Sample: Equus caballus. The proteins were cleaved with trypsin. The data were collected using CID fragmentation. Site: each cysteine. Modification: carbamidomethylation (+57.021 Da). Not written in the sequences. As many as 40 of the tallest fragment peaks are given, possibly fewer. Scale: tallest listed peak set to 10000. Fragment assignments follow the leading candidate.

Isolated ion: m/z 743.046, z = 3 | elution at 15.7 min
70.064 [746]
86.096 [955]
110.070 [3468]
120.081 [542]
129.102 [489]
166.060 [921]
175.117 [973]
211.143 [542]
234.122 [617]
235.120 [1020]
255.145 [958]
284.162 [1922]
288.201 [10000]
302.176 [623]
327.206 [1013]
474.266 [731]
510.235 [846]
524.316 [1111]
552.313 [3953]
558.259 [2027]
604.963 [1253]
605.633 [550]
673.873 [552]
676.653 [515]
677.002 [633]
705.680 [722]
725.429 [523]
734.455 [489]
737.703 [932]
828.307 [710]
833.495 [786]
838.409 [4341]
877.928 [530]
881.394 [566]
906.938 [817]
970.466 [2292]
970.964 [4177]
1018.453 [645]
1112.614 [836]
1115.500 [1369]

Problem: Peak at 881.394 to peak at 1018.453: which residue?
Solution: The step is 137.059; histidine (H) has residue mass 137.059 and matches it.

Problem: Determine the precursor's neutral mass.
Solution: 2226.116 Da, from (m/z − 1.00728) × 3.

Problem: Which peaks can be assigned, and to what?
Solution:
mz,ion
175.117,y_1 +R
288.201,y_2 +L
474.266,y_4 +AD
881.394,y_7 +YED
1018.453,y_8 +H
1115.500,y_9 +P
558.259,y_9(2+)
838.409,y_14(2+)
906.938,y_15(2+) +H
552.313,b_5
1112.614,b_10
673.873,b_12(2+) +PH
970.466,b_17(2+)
284.162,b_3-H2O
524.316,a_5
211.143,int PI
70.064,P immonium
86.096,L/I immonium
110.070,H immonium
970.964,b_17(2+) iso1

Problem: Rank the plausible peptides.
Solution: LSTLHPIVNHPHYEDADLR (confidence 99%)

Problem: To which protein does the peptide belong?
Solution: Dpy-19 like 2 (DPY19L2, A0A3Q2GVU4), residues 663 to 681.